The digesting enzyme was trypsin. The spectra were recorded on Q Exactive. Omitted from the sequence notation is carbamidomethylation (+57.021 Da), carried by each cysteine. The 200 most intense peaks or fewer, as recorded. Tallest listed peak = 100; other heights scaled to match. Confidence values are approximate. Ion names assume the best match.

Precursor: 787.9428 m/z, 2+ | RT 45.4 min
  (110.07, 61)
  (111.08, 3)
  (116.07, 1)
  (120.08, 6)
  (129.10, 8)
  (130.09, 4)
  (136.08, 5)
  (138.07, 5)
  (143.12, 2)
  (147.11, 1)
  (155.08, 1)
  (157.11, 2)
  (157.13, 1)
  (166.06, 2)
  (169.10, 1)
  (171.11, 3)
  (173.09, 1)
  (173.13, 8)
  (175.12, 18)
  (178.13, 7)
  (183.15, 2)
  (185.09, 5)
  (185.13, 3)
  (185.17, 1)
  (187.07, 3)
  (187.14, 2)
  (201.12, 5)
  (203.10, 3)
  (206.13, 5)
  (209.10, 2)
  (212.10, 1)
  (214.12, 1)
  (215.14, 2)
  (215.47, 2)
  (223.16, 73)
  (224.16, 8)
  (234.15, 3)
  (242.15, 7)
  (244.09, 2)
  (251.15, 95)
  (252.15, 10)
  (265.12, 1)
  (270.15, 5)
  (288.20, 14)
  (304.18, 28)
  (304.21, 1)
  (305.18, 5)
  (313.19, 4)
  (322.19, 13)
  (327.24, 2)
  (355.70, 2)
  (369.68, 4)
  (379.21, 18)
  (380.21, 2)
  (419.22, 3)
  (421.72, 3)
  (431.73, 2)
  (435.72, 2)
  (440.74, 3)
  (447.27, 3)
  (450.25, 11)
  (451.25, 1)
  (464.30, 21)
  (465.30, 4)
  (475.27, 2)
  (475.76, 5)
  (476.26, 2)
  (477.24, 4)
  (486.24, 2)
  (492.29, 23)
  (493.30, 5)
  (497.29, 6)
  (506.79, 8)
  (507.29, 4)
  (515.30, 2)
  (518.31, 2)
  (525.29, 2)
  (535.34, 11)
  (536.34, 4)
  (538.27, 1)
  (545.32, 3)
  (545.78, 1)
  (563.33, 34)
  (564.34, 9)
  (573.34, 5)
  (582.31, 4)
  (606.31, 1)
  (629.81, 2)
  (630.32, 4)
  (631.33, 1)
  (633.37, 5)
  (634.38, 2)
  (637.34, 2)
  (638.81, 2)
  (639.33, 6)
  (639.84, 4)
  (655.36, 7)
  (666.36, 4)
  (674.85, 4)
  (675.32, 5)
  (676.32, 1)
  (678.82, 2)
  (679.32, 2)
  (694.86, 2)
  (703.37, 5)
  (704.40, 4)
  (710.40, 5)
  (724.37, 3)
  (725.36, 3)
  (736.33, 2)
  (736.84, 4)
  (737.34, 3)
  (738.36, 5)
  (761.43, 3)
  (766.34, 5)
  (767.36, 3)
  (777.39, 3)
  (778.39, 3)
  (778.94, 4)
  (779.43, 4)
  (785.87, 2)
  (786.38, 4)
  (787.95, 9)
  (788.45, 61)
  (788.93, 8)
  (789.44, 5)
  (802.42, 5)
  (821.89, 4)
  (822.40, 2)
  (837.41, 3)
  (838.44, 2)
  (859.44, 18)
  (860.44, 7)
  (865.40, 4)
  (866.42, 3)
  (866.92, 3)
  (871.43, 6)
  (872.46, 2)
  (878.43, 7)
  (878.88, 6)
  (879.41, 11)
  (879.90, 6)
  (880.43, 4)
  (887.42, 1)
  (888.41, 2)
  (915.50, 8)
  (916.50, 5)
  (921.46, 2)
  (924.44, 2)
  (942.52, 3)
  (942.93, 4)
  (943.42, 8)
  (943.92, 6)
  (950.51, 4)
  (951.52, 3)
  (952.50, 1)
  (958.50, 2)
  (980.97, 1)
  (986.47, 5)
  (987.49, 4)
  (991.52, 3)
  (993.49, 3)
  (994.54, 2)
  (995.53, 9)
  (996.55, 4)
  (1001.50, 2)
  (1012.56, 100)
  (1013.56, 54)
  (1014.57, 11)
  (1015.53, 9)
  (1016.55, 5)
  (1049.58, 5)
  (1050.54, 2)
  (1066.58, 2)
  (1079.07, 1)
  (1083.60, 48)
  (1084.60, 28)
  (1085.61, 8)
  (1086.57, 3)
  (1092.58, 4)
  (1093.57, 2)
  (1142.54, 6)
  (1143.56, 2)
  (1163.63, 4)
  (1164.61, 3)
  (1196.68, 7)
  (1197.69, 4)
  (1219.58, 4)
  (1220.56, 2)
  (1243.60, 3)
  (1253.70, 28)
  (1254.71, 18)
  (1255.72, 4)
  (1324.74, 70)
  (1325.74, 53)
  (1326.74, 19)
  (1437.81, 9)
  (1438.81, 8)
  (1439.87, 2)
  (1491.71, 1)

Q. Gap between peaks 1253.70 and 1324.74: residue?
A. The spacing comes out at 71.04. That corresponds to alanine (A), residue mass 71.04.

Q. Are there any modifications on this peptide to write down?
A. No modifications to list.

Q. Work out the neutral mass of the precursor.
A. The calculation (m/z − 1.00728) × 2 returns 1573.871 Da.

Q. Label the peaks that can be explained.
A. 110.07 (immonium H) | 111.08 (immonium H 13C) | 120.08 (immonium F) | 143.12 (internal GI-CO) | 157.11 (y1-H2O) | 157.13 (internal LA-CO) | 169.10 (internal AP) | 171.11 (internal GI) | 175.12 (y1) | 185.13 (internal LA) | 187.14 (internal TI-CO) | 212.10 (internal PN) | 215.14 (internal TI) | 223.16 (a2) | 224.16 (a2 13C) | 242.15 (internal LAG) | 251.15 (b2) | 252.15 (b2 13C) | 288.20 (y2) | 304.18 (b3-H2O) | 305.18 (b3-H2O 13C) | 313.19 (internal AGIA) | 322.19 (b3) | 379.21 (b4) | 464.30 (a5) | 465.30 (a5 13C) | 492.29 (b5) | 493.30 (b5 13C) | 506.79 (y9(2+)) | 507.29 (y9(2+) 13C) | 518.31 (y4-H2O) | 535.34 (a6) | 536.34 (a6 13C) | 545.32 (b6-H2O) | 563.33 (b6) | 564.34 (b6 13C) | 633.37 (y5) | 634.38 (y5 13C) | 778.94 (precursor-H2O(2+)) | 779.43 (precursor-NH3(2+)) | 787.95 (precursor(2+)) | 915.50 (y8) | 916.50 (y8 13C) | 942.52 (b10) | 994.54 (y9-H2O) | 995.53 (y9-NH3) | 1012.56 (y9) | 1013.56 (y9 13C) | 1014.57 (y9 13C2) | 1083.60 (y10) | 1084.60 (y10 13C) | 1085.61 (y10 13C2) | 1196.68 (y11) | 1253.70 (y12) | 1254.71 (y12 13C) | 1255.72 (y12 13C2) | 1324.74 (y13) | 1325.74 (y13 13C) | 1326.74 (y13 13C2) | 1437.81 (y14) | 1438.81 (y14 13C)

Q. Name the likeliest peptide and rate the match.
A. HLAGIAPPNAPFTIR [confident]
Likely co-fragmented peptide: HTDRLDVLVNNAGVGFGTPGAPR [z=3] - 497.29 (y5) | 738.36 (b6) | 802.42 (y8) | 859.44 (y9) | 950.51 (b8) | 1015.53 (y11) | 1049.58 (b9) | 1086.57 (y12)